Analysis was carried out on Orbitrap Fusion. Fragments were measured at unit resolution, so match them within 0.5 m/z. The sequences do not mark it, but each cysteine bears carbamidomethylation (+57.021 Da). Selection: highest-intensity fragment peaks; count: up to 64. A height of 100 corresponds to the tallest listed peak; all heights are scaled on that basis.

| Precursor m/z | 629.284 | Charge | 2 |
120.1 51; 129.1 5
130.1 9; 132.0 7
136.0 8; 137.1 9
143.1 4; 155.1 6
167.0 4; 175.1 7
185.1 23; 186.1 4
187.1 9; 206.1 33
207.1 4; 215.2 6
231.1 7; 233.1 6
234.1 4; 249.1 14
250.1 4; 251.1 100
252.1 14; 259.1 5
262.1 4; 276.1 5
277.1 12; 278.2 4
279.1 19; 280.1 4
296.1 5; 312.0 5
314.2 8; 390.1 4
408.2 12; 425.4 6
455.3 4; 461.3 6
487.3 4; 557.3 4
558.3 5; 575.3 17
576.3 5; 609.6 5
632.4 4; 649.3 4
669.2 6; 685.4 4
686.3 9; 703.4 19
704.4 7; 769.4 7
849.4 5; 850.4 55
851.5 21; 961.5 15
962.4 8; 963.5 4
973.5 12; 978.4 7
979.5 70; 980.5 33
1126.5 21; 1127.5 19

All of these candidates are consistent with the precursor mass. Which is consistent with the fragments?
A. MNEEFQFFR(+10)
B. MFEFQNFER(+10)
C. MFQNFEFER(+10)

The answer is MFEFQNFER(+10), option B. Totals of matched b and y ions: 2 for A, 11 for B and 8 for C.

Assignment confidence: 0.99
Labelled peaks:
y1 185.1
y2 314.2
y3 461.3
y4 575.3
y5 703.4
y6 850.4
y7 979.5
y8 1126.5
b2 279.1
b3 408.2
y2-H2O 296.1
y4-H2O 557.3
y4-NH3 558.3
y5-H2O 685.4
y5-NH3 686.3
y7-H2O 961.5
b3-H2O 390.1
a2 251.1
a6 769.4
Imm-F 120.1
y4 M+1 576.3
y5 M+1 704.4
y6 M+1 851.5
y7 M+1 980.5
y8 M+1 1127.5